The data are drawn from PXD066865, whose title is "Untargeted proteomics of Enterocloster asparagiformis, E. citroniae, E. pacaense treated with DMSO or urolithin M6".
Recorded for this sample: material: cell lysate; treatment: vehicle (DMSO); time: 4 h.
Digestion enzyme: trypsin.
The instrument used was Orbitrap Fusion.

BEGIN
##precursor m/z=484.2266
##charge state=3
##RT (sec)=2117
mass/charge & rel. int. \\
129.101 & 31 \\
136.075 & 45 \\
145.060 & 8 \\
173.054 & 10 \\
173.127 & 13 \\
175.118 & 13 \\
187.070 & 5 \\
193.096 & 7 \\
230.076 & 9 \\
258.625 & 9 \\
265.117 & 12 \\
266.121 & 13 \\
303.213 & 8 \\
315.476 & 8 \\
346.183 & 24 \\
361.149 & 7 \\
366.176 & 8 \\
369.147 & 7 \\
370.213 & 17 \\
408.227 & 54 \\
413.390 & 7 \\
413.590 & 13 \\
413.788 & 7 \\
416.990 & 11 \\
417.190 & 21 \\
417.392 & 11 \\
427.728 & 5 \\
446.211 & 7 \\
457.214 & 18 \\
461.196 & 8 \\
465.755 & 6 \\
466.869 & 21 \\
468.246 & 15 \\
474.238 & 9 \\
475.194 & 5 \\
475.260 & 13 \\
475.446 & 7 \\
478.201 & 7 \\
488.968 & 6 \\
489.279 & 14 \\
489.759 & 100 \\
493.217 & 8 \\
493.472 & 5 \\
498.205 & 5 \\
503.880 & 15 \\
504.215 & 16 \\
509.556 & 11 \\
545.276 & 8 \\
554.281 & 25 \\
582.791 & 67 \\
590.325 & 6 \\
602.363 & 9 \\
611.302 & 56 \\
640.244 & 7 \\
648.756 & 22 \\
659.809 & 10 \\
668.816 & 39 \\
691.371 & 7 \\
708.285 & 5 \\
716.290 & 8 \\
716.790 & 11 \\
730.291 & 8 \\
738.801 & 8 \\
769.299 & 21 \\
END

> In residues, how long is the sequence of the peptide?
The peptide is 15 residues long.

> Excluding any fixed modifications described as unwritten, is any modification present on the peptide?
No modifications to list.

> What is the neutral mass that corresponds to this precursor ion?
(m/z − 1.00728) × 3 = 1449.658 Da.

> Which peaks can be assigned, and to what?
175.118 y1 +R | 408.227 y8++ | 489.759 y9++ +Y | 554.281 y10++ +E | 582.791 y11++ +G | 611.302 y12++ +G | 668.816 y13++ +D | 446.211 y13+++ | 230.076 b3 +GGD | 545.276 y10-H2O++ | 659.809 y13-H2O++ | 145.060 GD-CO internal | 173.054 GD internal | 187.070 GE internal | 136.075 imm. Y

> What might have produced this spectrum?
GGDGGEYGATTGRPR (almost certain)